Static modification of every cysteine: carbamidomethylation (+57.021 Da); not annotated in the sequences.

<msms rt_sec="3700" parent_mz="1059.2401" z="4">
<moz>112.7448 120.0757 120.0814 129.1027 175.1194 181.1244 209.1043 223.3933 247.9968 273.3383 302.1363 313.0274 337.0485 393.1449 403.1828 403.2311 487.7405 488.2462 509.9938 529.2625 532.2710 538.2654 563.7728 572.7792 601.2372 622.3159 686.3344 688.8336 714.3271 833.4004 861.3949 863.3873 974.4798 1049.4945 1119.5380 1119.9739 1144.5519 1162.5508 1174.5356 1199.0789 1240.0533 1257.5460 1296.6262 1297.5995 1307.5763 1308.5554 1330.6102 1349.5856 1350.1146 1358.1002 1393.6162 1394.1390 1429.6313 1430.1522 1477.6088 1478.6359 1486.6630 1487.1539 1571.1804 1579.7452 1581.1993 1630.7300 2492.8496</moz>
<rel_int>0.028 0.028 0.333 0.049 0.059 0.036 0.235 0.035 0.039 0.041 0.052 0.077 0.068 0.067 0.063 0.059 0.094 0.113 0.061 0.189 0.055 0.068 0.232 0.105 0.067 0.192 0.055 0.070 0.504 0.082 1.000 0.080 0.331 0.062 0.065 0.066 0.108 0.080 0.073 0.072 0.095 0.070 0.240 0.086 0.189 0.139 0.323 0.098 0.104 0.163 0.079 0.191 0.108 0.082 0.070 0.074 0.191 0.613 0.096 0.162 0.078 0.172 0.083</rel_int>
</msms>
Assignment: AHYGGDIFITSVDAATTFEELCEEVRDMCRLHQ(deam)QHP
Assignment confidence: 0.50
Also possible: AHYGGDIFITSVDAATTFEELCEEVRDMCRLHQQ(deam)HP, 0.40
Too few site-determining ions to place the modification firmly.
From protein: Protein kinase C zeta type (PRKCZ, Q05513) | Residues: 20-55 | Protein's organism: Homo sapiens | Neutral mass: 4232.931 Da
Explained peaks, taking the likeliest candidate:
y9(3+): 403.18
y19(2+): 1257.55
y22(2+): 1394.14
y23(2+): 1429.63
y24(2+): 1487.15
y27(2+): 1630.73
b2: 209.10
b6: 601.24
b7: 714.33
b8: 861.39
b9: 974.48
b9(2+): 487.74
b10(2+): 538.27
b11: 1162.55
b13(2+): 688.83
y21-H2O(2+): 1349.59
y24-NH3(2+): 1478.64
b10-H2O(2+): 529.26
b11-H2O: 1144.55
b11-H2O(2+): 572.78
b12-H2O(2+): 622.32
b28-NH3(2+): 1571.18
a8: 833.40
int(SVD): 302.14
int(YGGD): 393.14
imm F: 120.08
b9(2+) iso1: 488.25

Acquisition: The sample derives from Homo sapiens. For these spectra the fragmentation method was HCD.